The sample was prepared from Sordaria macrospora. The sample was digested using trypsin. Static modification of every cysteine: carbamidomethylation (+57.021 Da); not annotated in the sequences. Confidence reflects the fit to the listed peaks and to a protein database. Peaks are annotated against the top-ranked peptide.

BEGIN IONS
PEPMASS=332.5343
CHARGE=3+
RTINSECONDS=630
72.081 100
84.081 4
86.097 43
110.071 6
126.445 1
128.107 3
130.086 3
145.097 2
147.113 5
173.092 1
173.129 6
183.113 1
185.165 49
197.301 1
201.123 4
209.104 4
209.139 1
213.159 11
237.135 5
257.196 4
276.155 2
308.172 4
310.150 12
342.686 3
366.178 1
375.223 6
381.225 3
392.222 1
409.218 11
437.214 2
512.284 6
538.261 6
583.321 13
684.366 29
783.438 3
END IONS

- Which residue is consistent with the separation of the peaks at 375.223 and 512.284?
  A gap of 137.061 fits histidine (H), residue mass 137.059.

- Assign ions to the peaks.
  m/z 147.113: y1 +K
m/z 276.155: y2 +E
m/z 375.223: y3 +V
m/z 512.284: y4 +H
m/z 583.321: y5 +A
m/z 684.366: y6 +T
m/z 342.686: y6^2
m/z 783.438: y7 +V
m/z 392.222: y7^2
m/z 213.159: b2 +VL
m/z 130.086: y1-NH3
m/z 185.165: a2
m/z 145.097: int(TA-CO)
m/z 173.092: int(TA)
m/z 173.129: int(VT-CO)
m/z 183.113: int(VT-H2O)
m/z 201.123: int(VT)
m/z 209.104: int(AH)
m/z 209.139: int(HV-CO)
m/z 237.135: int(HV)
m/z 308.172: int(AHV)
m/z 310.150: int(TAH)
m/z 366.178: int(HVE)
m/z 409.218: int(VTAH)
m/z 437.214: int(AHVE)
m/z 72.081: imm. V
m/z 84.081: imm. K-NH3
m/z 86.097: imm. L/I
m/z 110.071: imm. H

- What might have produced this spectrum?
  VLVTAHVEK, high

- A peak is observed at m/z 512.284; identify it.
  m/z 512.284 = y4; the last 4 residues (HVEK), charge 1+.

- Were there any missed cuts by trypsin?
  Zero missed sites.